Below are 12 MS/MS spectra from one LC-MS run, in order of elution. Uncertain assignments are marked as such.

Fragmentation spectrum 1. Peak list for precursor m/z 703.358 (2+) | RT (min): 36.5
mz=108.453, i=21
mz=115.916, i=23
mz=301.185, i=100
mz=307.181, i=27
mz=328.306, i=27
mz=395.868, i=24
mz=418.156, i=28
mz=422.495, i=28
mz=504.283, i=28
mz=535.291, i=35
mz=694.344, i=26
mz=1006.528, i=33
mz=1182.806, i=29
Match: EAAQDEVKPHPGK
Assignment confidence: 0.90
Runners-up: none
Assignments: 301.185: y3, 535.291: y5, 694.344: precursor-H2O^2, 1006.528: y9

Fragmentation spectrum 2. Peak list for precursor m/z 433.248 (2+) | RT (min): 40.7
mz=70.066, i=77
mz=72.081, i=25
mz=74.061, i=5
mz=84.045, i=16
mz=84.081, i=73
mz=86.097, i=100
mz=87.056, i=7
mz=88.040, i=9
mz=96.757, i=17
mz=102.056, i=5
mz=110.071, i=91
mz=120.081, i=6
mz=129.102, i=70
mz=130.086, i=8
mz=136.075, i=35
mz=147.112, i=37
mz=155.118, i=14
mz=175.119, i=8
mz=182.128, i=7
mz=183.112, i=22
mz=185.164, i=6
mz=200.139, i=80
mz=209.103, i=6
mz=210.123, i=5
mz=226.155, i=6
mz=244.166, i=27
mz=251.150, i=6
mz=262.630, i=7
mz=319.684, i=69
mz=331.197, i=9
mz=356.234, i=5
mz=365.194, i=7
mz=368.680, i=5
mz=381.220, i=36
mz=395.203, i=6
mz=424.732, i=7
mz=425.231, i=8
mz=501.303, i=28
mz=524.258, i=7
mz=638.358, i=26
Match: NLHAVSPK
Assignment confidence: 0.98
Runners-up: none
Assignments: 70.066: immonium P, 72.081: immonium V, 84.081: immonium K-NH3, 86.097: immonium L/I, 87.056: a1, 110.071: immonium H, 129.102: y1-H2O, 130.086: y1-NH3, 147.112: y1, 200.139: a2, 209.103: int HA, 210.123: b2-H2O, 226.155: y2-H2O, 244.166: y2, 251.150: int LH, 319.684: y6^2, 331.197: y3, 365.194: b3, 395.203: int HAVS, 424.732: precursor-NH3^2, 501.303: y5, 638.358: y6

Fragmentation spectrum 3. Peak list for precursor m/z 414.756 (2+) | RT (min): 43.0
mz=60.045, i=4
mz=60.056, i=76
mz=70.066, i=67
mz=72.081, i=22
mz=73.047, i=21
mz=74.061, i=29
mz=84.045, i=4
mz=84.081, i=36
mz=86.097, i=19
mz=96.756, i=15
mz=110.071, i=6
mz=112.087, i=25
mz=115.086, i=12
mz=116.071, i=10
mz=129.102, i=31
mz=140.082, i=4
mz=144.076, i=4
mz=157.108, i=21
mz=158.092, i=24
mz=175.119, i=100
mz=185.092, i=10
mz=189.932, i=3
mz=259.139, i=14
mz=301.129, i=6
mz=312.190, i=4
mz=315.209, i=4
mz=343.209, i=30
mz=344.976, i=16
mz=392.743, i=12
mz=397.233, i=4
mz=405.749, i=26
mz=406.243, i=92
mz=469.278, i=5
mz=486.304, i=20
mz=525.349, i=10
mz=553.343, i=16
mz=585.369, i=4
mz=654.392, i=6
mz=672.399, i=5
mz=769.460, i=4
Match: RSVPLTR
Assignment confidence: 0.99
Runners-up: none
Assignments: 60.045: immonium S, 70.066: immonium P, 72.081: immonium V, 74.061: immonium T, 86.097: immonium L/I, 112.087: immonium R-NH3, 157.108: y1-H2O, 158.092: y1-NH3, 175.119: y1, 259.139: y2-NH3, 312.190: int PLT, 315.209: a3, 343.209: b3, 405.749: precursor-H2O^2, 406.243: precursor-NH3^2, 469.278: y4-NH3, 486.304: y4, 525.349: a5, 553.343: b5, 585.369: y5, 654.392: b6, 672.399: y6

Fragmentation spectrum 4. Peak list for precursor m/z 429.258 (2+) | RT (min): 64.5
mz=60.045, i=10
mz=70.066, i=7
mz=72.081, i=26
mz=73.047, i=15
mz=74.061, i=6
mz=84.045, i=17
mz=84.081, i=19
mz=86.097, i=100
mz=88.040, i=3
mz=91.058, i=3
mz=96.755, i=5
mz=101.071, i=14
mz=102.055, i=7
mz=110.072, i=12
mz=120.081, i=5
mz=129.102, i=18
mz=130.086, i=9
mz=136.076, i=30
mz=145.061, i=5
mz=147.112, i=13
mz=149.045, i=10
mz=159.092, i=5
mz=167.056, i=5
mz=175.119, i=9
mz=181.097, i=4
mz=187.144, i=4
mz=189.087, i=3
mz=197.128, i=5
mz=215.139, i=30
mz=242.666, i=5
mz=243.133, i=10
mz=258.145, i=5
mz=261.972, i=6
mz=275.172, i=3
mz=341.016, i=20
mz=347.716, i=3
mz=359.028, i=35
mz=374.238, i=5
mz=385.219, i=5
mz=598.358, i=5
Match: LEQLVQK
Assignment confidence: 0.85
Runners-up: other (0.15)
Assignments: 72.081: immonium V, 84.045: immonium E-H2O, 84.081: immonium K-NH3, 86.097: immonium L/I, 101.071: immonium Q, 102.055: immonium E, 129.102: y1-H2O, 130.086: y1-NH3, 147.112: y1, 215.139: a2, 243.133: b2, 258.145: y2-NH3, 275.172: y2, 374.238: y3, 598.358: y5-NH3

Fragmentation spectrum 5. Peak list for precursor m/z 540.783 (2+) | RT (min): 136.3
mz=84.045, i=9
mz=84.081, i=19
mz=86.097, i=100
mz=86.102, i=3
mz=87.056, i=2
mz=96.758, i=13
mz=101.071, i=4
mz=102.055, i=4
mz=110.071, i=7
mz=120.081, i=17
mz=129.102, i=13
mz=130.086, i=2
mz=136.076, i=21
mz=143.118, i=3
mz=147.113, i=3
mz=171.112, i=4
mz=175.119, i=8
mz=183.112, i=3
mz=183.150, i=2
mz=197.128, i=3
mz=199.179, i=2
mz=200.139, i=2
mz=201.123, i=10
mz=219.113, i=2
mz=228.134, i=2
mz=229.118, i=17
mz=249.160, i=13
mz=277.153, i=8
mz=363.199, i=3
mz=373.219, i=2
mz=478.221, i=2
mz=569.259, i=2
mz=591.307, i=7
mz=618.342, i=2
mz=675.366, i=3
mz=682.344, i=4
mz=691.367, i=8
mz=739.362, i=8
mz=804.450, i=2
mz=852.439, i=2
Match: IDLGLSSM[Oxidation]TK
Assignment confidence: 0.99
Runners-up: none
Assignments: 84.081: immonium K-NH3, 86.097: immonium L/I, 129.102: y1-H2O, 130.086: y1-NH3, 143.118: int LG-CO, 147.113: y1, 171.112: int LG, 201.123: a2, 229.118: b2, 569.259: y5, 618.342: y6-CH4SO, 675.366: y7-CH4SO, 682.344: y6, 739.362: y7

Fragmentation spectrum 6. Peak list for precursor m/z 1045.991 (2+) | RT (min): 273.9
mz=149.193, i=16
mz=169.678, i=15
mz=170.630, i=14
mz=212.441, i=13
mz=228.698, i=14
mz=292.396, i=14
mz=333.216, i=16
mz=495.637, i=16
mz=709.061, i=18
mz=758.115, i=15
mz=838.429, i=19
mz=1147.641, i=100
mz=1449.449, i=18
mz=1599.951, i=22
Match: YLDNDC[Carbamidomethyl]YPVIYGGLDVSK
Assignment confidence: 0.60
Runners-up: other (0.40)
Assignments: 333.216: y3, 838.429: y8, 1147.641: y11

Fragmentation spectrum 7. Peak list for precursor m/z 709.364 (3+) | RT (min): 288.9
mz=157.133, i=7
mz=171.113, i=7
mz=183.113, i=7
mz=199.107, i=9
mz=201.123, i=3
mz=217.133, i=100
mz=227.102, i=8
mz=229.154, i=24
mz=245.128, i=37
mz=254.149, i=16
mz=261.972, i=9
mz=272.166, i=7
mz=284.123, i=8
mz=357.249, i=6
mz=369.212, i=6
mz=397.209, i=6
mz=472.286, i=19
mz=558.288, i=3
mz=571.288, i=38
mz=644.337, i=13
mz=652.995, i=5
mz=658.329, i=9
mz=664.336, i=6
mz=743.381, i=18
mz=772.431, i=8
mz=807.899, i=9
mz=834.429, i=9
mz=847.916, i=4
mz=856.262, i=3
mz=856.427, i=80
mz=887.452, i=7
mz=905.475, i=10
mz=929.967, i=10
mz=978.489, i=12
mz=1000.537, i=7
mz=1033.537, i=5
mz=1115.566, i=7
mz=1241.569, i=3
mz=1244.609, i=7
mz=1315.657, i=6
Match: AVPFPEGLAEDIDKGDVTPR
Assignment confidence: 0.99
Runners-up: none
Assignments: 171.113: b2, 183.113: int VT-H2O, 199.107: int TP, 201.123: int VT, 217.133: int PF-CO, 227.102: int PE, 245.128: int PF, 284.123: int PEG, 397.209: int PEGL, 472.286: y4, 558.288: y10^2, 644.337: y6, 658.329: y12^2, 743.381: y14^2, 772.431: y7, 807.899: y15^2, 847.916: y16-NH3^2, 856.427: y16^2, 887.452: y8, 929.967: y17^2, 978.489: y18^2, 1000.537: y9, 1115.566: y10, 1244.609: y11, 1315.657: y12

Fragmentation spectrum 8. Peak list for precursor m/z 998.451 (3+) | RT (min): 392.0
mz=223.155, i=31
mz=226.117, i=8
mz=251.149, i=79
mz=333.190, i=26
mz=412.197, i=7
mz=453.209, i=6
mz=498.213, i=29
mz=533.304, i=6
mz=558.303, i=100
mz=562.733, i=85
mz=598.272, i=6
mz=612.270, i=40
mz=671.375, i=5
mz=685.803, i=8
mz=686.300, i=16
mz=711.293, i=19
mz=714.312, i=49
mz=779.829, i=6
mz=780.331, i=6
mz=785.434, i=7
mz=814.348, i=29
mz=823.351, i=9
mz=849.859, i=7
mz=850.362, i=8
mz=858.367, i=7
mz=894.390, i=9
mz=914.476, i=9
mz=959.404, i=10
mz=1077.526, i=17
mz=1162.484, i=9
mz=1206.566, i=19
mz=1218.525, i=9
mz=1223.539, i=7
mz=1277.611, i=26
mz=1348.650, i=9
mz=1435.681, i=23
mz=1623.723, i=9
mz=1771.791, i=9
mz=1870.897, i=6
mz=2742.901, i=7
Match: HLSDEEFHEVFGMSAAEYENLPQWK
Assignment confidence: 0.99
Runners-up: none
Assignments: 223.155: a2, 226.117: int PQ, 251.149: b2, 333.190: y2, 412.197: int PQW, 453.209: b4, 498.213: b8^2, 558.303: y4, 562.733: b9^2, 612.270: b10^2, 671.375: y5, 685.803: b11^2, 711.293: b6, 714.312: b12^2, 779.829: b13^2, 780.331: b13^2 13C, 785.434: y6, 814.348: b14-H2O^2, 823.351: b14^2, 849.859: b15-H2O^2, 850.362: b15-H2O^2 13C, 858.367: b7, 894.390: b16^2, 914.476: y7, 1077.526: y8, 1206.566: y9, 1218.525: b21^2, 1223.539: b10, 1277.611: y10, 1348.650: y11, 1435.681: y12, 1623.723: y14

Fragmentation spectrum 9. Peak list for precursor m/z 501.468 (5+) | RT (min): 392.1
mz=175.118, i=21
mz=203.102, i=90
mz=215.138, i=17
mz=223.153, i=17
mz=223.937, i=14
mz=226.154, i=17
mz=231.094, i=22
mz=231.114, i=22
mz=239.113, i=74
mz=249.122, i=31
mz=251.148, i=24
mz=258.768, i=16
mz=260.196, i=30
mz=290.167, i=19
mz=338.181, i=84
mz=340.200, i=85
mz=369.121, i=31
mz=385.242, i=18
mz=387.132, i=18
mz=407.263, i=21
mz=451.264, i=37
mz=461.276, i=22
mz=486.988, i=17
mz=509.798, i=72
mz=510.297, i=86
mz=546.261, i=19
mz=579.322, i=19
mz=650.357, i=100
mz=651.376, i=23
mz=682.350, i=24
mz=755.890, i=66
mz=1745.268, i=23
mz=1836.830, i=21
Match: THVIQALTEFTEDPKEKEFLK
Assignment confidence: 0.99
Runners-up: none
Assignments: 215.138: int LT, 226.154: int PK, 231.114: int FT-H2O, 239.113: b2, 249.122: int FT, 260.196: y2, 290.167: b5^2, 338.181: b3, 340.200: y8^3, 407.263: y3, 451.264: b4, 461.276: y7^2, 509.798: y8^2, 510.297: y8^2 13C, 579.322: b5, 650.357: b6, 682.350: y11^2, 755.890: y12^2

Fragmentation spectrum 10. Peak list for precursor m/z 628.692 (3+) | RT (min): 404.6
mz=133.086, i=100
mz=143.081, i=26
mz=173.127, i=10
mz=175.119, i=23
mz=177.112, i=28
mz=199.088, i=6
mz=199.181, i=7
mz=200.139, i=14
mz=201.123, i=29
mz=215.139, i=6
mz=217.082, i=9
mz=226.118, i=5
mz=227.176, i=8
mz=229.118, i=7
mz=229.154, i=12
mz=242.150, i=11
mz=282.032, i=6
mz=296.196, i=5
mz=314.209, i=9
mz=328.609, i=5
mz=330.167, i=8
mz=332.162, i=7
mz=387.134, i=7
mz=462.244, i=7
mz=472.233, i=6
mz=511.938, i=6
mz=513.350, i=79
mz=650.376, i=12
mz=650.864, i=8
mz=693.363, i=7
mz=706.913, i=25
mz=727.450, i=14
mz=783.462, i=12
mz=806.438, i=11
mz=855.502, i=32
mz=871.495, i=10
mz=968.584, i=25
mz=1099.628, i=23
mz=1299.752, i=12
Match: AATDLLSIMLQVDPLKR
Assignment confidence: 0.99
Runners-up: none
Assignments: 143.081: b2, 173.127: int LS-CO, 175.119: y1, 199.181: int LL-CO, 200.139: y3-NH3^2, 201.123: int LS, 217.082: int TD, 226.118: b3-H2O, 227.176: int LL, 229.118: int DL, 242.150: int LQ, 296.196: int LLS-H2O, 314.209: int LLS, 330.167: int TDL, 332.162: int SIM, 472.233: b5, 513.350: y4, 650.376: y11^2, 706.913: y12^2, 727.450: y6, 855.502: y7, 871.495: y15^2, 968.584: y8, 1099.628: y9, 1299.752: y11

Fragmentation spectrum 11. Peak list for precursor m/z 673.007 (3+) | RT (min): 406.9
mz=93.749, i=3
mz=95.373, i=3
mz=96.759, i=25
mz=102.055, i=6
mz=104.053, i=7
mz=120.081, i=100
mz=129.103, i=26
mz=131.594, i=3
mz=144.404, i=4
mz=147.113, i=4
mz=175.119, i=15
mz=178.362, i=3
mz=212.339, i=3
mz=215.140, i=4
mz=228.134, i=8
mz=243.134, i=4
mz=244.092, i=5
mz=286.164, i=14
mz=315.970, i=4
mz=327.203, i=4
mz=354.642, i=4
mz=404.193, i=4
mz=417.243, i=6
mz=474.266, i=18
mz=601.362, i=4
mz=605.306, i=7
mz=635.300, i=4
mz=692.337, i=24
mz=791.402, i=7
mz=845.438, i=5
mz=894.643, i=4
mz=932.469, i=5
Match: KIFEVADEFFVSMGLER
Assignment confidence: 0.90
Runners-up: none
Assignments: 102.055: immonium E, 104.053: immonium M, 120.081: immonium F, 175.119: y1, 215.140: int LE-CO, 243.134: int LE, 417.243: y3, 474.266: y4, 605.306: y5, 692.337: y6, 791.402: y7, 932.469: b8

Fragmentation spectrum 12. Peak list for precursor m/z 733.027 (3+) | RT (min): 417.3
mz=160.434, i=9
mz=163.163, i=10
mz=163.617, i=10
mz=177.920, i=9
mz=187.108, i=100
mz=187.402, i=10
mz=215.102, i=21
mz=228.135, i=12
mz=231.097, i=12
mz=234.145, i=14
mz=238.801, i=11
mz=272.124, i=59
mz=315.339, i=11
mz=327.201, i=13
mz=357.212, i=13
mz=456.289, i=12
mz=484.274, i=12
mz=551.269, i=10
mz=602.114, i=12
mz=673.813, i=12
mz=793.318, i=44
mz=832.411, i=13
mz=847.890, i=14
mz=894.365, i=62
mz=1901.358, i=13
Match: DVGIVVQFFNALTEEDADSK
Assignment confidence: 0.90
Runners-up: none
Assignments: 187.108: a2, 215.102: b2, 228.135: int VQ, 231.097: int TE, 234.145: y2, 272.124: b3, 327.201: int VVQ, 484.274: b5, 793.318: y7, 894.365: y8

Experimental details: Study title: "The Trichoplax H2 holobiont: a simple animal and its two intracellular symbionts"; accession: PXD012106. The sample was taken from Trichoplax sp. H2. Metaproteomics of whole Trichoplax H2 animals hosting two intracellular bacterial symbionts. Pooled samples of 10 or 30 individuals were analysed to characterise symbiont physiology. No experimental contrast between conditions is designed. Conditions of this sample: material: whole animals. The proteins underwent trypsin digestion. The instrument was Q Exactive, and the fragmentation method was HCD.